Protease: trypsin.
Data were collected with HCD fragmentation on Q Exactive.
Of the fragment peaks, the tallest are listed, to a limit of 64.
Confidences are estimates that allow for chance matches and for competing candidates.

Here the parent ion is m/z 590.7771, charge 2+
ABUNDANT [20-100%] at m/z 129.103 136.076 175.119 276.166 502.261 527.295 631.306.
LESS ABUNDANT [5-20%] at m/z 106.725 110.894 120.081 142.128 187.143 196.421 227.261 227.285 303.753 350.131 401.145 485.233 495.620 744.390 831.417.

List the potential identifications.
EGYSLEPETR [0.99]

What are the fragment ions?
136.08 (imm(Y)), 502.26 (y4), 276.17 (y2), 175.12 (y1), 631.31 (y5), 831.42 (y7), 744.39 (y6), 485.23 (y4-NH3), 350.13 (b3)

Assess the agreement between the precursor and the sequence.
Theoretical m/z 590.7777; mass error -1.0 ppm.

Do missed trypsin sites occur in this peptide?
None present.

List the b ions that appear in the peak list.
b3.

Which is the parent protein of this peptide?
HL01444p (NimB2, Q7KTA1), residues 237 to 246.